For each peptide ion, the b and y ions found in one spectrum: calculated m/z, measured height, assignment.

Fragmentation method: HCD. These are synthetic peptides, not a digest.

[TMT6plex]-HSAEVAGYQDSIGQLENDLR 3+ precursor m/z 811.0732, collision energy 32
175.119 19 y1+
288.203 34 y2+
327.674 18 b4++
367.229 8 b1+
377.208 19 b5++
403.230 4 y3+
412.727 13 b6++
441.238 41 b7++
444.233 1 y7++
454.261 5 b2+
517.273 12 y4+
522.769 6 b8++
525.298 8 b3+
586.799 9 b9++
644.312 18 b10++
646.315 21 y5+
654.341 36 b4+
687.828 14 b11++
753.409 35 b5+
759.400 25 y6+
772.881 3 b13++
824.446 38 b6+
836.910 2 b14++
881.468 57 b7+
887.458 14 y7+
893.452 3 b15++
944.480 100 y8+
1044.531 28 b8+
1057.564 18 y9+
1144.596 20 y10+
1172.590 6 b9+
1259.623 19 y11+
1287.617 5 b10+
1374.649 3 b11+
1387.681 7 y12+
1607.766 2 y14+

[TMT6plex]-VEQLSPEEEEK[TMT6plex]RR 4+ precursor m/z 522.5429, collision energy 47
175.119 39 y1+
273.178 1 y4+++
329.239 47 b1+
331.220 2 y2+
344.743 3 y3++
359.207 1 y6+++
409.264 2 y4++
434.572 4 y8+++
458.281 100 b2+
473.785 4 y5++
538.307 6 y6++
586.340 92 b3+
602.828 5 y7++
651.354 13 y8++
694.870 3 y9++
699.424 11 b4+
786.456 2 b5+

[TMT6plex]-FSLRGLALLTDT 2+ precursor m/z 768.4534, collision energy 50
120.066 27 y1+
235.092 17 y2+
377.239 67 b1+
452.284 28 b6++
464.271 100 b2+
487.803 28 b7++
577.355 47 b3+
633.345 3 y6+
733.456 8 b4+
790.477 13 b5+
903.561 18 b6+
974.598 13 b7+
1087.682 3 b8+

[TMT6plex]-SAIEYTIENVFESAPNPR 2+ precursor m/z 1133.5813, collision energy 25
175.119 2 y1+
272.172 25 y2+
317.202 21 b1+
388.239 43 b2+
483.267 58 y4+
501.323 76 b3+
554.305 25 y5+
630.366 100 b4+
641.337 67 y6+
770.379 18 y7+
793.429 53 b5+
894.477 34 b6+
917.448 38 y8+
1007.561 28 b7+
1016.516 6 y9+
1130.559 35 y10+
1136.604 36 b8+
1250.647 8 b9+
1259.601 26 y11+
1372.686 12 y12+
1473.733 12 y13+
1625.826 4 b12+
1636.797 5 y14+